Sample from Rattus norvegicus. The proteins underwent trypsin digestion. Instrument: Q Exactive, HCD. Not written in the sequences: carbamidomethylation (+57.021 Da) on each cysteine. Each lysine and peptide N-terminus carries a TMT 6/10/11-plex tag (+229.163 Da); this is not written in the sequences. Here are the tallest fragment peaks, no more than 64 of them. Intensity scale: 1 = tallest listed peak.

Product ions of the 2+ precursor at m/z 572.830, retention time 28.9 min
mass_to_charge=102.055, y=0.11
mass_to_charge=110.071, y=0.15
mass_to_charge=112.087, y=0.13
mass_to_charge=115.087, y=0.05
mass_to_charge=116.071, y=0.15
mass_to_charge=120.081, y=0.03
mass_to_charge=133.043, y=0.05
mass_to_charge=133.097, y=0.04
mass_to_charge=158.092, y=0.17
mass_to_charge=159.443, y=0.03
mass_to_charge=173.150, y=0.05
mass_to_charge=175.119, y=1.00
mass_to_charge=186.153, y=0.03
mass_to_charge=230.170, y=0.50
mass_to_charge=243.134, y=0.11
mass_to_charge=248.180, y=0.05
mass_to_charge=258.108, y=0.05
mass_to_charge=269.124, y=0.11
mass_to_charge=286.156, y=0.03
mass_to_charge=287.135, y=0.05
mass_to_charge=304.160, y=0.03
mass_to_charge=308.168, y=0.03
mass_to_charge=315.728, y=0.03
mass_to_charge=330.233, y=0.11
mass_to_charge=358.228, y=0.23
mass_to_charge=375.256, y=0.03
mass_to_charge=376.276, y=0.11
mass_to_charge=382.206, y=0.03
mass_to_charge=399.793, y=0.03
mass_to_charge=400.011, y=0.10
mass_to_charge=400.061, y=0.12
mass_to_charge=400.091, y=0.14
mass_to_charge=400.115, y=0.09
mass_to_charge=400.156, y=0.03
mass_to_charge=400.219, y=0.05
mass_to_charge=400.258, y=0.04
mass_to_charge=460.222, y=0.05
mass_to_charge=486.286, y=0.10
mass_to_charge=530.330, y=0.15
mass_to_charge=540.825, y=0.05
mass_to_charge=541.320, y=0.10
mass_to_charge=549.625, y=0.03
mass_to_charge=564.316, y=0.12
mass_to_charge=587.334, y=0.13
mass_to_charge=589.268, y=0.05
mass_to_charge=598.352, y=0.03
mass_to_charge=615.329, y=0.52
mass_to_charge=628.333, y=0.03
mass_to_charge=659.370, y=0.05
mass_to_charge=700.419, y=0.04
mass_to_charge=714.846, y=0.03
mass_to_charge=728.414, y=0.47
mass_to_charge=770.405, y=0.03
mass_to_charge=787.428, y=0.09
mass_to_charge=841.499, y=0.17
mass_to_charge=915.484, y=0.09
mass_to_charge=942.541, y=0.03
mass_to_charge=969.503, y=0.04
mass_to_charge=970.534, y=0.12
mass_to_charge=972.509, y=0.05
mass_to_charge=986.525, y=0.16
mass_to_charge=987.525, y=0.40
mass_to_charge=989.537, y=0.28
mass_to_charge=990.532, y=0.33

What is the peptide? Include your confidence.
1. QQELLER, secure, 99%

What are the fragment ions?
y1: 175.12
y2: 304.16
y4: 530.33
y5: 659.37
y6: 787.43
b1: 358.23
b2: 486.29
b3: 615.33
b4: 728.41
b5: 841.50
b6: 970.53
y1-NH3: 158.09
y2-NH3: 287.14
y3-NH3: 400.22
y6-NH3: 770.41
a1: 330.23
a3: 587.33
a4: 700.42
a6: 942.54
precursor-NH3++: 564.32
internal EL: 243.13
internal QE: 258.11
imm. E: 102.06
imm. R-NH3: 112.09
intact tag: 230.17

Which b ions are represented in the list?
b1, b2, b3, b4, b5 and b6.